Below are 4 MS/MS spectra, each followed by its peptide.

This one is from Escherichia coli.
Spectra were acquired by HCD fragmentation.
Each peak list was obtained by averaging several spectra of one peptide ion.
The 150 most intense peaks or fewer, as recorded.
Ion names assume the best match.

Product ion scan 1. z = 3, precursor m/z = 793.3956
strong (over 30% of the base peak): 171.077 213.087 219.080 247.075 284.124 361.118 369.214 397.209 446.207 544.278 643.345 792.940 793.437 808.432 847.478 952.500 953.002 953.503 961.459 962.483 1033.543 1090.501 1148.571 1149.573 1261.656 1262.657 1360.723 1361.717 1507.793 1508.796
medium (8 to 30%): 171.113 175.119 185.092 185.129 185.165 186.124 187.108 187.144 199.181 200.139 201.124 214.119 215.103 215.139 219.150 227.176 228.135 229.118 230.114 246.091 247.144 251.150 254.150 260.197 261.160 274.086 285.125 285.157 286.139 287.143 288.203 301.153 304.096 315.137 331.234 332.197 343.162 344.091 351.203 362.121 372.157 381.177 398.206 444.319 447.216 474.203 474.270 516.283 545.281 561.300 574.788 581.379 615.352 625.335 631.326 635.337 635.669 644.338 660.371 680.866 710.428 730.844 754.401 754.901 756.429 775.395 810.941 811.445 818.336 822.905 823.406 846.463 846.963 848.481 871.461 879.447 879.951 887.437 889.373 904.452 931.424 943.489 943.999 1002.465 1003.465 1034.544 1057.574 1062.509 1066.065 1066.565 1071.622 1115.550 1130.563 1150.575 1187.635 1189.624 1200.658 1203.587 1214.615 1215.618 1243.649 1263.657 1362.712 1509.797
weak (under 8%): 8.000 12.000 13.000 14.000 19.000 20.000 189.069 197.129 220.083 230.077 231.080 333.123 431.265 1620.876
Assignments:
ion	m/z
y1 +R	175.119
y2 +I	288.203
y4 +GE	474.270
y5 +S	561.300
y6 +V	660.371
y7 +D	775.395
y9 +GE	961.459
y10 +E	1090.501
y11 +L	1203.587
b2 +FV	247.144
b10	1062.509
y5-NH3	544.278
y6-NH3	643.345
a2	219.150
y5-NH3 iso1	545.281
y6-NH3 iso1	644.338
Call: FVSTN(+0.98)GNLEVILEGEDVSGEIR (85%); alternatively FVSTNGN(+0.98)LEVILEGEDVSGEIR (15%)
Positional isomers that this scan does not fully resolve.
Modifications: deamidation on N5
Molecular formula: C102H164N26O39
Order not shown by the fragments: F1-V2, S3-V10, G14-E15, G19-E20

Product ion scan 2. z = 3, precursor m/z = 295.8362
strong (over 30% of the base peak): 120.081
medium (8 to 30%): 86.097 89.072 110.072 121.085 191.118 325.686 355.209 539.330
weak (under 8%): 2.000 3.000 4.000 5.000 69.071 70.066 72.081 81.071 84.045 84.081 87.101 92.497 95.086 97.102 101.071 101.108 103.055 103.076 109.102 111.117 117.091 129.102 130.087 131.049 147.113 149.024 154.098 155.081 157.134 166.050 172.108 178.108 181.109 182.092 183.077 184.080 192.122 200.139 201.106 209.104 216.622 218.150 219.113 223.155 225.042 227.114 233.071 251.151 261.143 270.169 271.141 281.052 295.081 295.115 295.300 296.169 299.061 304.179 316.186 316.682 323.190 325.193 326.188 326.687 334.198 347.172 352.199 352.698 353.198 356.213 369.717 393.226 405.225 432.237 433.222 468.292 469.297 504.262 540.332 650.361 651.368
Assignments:
ion	m/z
y1 +K	147.113
y2 +A	218.150
y3 +H	355.209
y3^2	178.108
y4 +I	468.292
y5 +A	539.330
y5^2	270.169
y6^2 +Q	334.198
y7^2 +A	369.717
b2 +FA	219.113
b3 +Q	347.172
y1-H2O	129.102
y1-NH3	130.087
y2-H2O	200.139
a2	191.118
internal HA-CO	181.109
internal HA	209.104
internal IH-CO	223.155
internal IH	251.151
internal AQA	271.141
internal AIHA	393.226
immonium Q-NH3	84.045
immonium K-NH3	84.081
immonium L/I	86.097
immonium Q	101.071
immonium K	101.108
immonium H	110.072
immonium F	120.081
immonium L/I iso1	87.101
immonium F iso1	121.085
a2 iso1	192.122
y3 iso1	356.213
y4 iso1	469.297
y5 iso1	540.332
Call: FAQAIHAK (99%)
Modifications: none
Molecular formula: C41H64N12O10
Order not shown by the fragments: none

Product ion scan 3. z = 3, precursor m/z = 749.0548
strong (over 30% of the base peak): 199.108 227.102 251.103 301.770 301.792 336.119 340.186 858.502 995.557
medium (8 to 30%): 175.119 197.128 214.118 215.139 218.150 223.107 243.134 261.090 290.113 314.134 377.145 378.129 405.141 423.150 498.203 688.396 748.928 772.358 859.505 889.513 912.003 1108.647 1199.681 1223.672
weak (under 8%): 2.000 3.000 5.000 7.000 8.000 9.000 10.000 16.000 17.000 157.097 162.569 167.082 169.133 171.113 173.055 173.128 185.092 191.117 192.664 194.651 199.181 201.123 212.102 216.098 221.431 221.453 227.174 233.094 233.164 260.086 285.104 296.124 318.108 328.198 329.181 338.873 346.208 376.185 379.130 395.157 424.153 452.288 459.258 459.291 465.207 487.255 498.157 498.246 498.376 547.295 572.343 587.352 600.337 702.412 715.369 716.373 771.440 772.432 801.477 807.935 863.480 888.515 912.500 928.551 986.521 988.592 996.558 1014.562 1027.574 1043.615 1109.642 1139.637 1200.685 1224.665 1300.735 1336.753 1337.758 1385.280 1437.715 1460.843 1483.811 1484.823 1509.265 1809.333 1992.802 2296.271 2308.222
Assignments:
ion	m/z
y2 +AK	218.150
y3 +Q	346.208
y4 +L	459.291
y5 +Q	587.352
y6 +T	688.396
y7 +L	801.477
y8 +G	858.502
y9 +H	995.557
y10 +L	1108.647
y11 +D	1223.672
y12 +L	1336.753
y13 +F	1483.811
y15^2 +EL	863.480
y16^2 +P	912.003
b2 +GD	173.055
b3 +Y	336.119
b4 +S	423.150
y2-NH3	201.123
y3-H2O	328.198
y3-NH3	329.181
b3-H2O	318.108
b4-H2O	405.141
a4	395.157
internal SPE-H2O	296.124
internal SPE	314.134
internal PEL	340.186
internal FLD	376.185
internal PELF	487.255
internal PELFL	600.337
internal PELFLD	715.369
b4 iso1	424.153
internal PELFLD iso1	716.373
y8 iso1	859.505
y16^2 iso1	912.500
y9 iso1	996.558
y10 iso1	1109.642
y11 iso1	1224.665
y12 iso1	1337.758
y13 iso1	1484.823
Call: GDYSPELFLDLHGLTQLQAK (99%)
Modifications: none
Molecular formula: C102H157N25O32
Order not shown by the fragments: G1-D2, E6-L7, A19-K20

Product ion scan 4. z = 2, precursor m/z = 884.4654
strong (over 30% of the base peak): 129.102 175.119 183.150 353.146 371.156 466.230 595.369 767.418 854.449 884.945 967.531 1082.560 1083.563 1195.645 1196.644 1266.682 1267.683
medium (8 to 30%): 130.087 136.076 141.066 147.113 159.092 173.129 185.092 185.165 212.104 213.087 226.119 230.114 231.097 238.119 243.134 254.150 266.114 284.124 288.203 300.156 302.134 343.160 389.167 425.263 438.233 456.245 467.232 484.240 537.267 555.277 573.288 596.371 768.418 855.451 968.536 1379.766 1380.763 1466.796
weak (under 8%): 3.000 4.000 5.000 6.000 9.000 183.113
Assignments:
ion	m/z
y1 +R	175.119
y2 +L	288.203
y3 +H	425.263
y5 +GL	595.369
y7 +GD	767.418
y8 +S	854.449
y9 +L	967.531
y10 +D	1082.560
y11 +L	1195.645
y12 +A	1266.682
y13 +I	1379.766
y14 +S	1466.796
b2 +ET	231.097
b3 +A	302.134
b4 +S	389.167
b6 +IA	573.288
b2-H2O	213.087
b3-H2O	284.124
b4-H2O	371.156
b5-H2O	484.240
b6-H2O	555.277
internal ALD	300.156
internal GDGL	343.160
y5 iso1	596.371
y7 iso1	768.418
y8 iso1	855.451
y9 iso1	968.536
y10 iso1	1083.563
y11 iso1	1196.644
y12 iso1	1267.683
y13 iso1	1380.763
Call: ETASIALDLSGDGLHLR (99%)
Modifications: none
Molecular formula: C75H126N22O27
Order not shown by the fragments: E1-T2, G11-D12, G13-L14